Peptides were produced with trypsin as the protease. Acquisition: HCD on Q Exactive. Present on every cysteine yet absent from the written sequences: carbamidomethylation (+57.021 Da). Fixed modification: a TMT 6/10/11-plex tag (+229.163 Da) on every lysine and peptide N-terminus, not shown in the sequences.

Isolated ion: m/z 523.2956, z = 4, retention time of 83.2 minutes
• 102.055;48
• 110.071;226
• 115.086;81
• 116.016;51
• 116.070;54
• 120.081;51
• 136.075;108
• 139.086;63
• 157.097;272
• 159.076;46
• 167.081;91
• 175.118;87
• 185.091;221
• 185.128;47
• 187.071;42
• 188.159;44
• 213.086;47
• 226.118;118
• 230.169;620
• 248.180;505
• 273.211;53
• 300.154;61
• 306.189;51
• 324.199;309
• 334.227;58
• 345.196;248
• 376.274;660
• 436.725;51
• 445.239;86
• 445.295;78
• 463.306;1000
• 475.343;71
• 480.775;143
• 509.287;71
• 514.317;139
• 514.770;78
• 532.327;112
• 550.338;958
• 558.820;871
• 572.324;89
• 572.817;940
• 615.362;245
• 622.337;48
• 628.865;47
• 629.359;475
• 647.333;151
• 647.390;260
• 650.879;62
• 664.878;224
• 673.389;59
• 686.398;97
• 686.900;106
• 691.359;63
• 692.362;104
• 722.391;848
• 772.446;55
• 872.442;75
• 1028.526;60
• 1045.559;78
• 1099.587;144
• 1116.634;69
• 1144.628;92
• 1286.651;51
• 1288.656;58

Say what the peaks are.
* 376.27 = y1
* 463.31 = y2
* 550.34 = y3
* 647.39 = y4
* 324.20 = y4²⁺
* 345.20 = b1
* 445.24 = b5²⁺
* 1045.56 = b7
* 1144.63 = b8
* 572.82 = b8²⁺
* 629.36 = b9²⁺
* 664.88 = b10²⁺
* 722.39 = b11²⁺
* 445.30 = y2-H2O
* 532.33 = y3-H2O
* 647.33 = b3-NH3
* 872.44 = b5-NH3
* 436.73 = b5-NH3²⁺
* 1028.53 = b7-NH3
* 514.77 = b7-NH3²⁺
* 1116.63 = a8
* 157.10 = internal VG
* 159.08 = internal AD-CO
* 167.08 = internal PS-H2O
* 185.09 = internal PS
* 185.13 = internal IA
* 187.07 = internal AD
* 213.09 = internal DP
* 226.12 = internal PQ
* 300.15 = internal IAD
* 136.08 = immonium Y
* 230.17 = tag ion

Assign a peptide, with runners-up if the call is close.
DYRPQVGVIADPSSK
P(correct): 99%

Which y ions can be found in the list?
y1, y2, y3 and y4.